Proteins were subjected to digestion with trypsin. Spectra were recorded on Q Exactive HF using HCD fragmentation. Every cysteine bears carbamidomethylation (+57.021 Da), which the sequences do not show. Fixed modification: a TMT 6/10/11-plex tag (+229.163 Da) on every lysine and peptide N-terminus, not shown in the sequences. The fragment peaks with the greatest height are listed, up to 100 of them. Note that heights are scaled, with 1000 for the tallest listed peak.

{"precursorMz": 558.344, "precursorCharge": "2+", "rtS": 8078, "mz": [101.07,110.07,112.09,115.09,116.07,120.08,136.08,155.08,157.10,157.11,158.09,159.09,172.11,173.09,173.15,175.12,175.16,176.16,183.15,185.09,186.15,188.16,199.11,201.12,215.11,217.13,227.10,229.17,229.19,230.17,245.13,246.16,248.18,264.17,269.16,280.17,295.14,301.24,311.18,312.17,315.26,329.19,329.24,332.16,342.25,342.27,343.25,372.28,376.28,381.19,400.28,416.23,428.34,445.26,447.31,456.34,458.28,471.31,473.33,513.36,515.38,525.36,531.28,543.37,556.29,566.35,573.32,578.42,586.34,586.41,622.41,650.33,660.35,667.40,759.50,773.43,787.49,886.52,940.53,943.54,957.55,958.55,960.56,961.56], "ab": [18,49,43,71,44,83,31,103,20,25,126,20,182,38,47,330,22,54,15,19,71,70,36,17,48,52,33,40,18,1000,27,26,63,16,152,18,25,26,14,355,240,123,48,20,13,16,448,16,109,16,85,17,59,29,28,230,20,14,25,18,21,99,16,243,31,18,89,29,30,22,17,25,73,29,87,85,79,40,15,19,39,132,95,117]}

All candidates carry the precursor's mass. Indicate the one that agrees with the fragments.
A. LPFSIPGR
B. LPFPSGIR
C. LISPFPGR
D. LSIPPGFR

Answer: C

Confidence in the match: 98%
Explained peaks:
230.17 → tag ion
343.25 → b1
312.17 → y3-NH3
175.12 → y1
543.37 → b3
315.26 → a1
456.34 → b2
158.09 → y1-NH3
329.19 → y3
155.08 → internal PG
525.36 → b3-H2O
573.32 → y5
759.50 → a5
773.43 → y7
120.08 → F immonium
787.49 → b5
660.35 → y6
428.34 → a2
217.13 → internal PF-CO
215.11 → y2-NH3
112.09 → R-NH3 immonium
556.29 → y5-NH3
245.13 → internal PF
157.11 → y1-H2O
515.38 → a3
332.16 → internal SPF
157.10 → internal SP-CO
185.09 → internal SP
201.12 → internal IS
622.41 → b4-H2O
311.18 → y3-H2O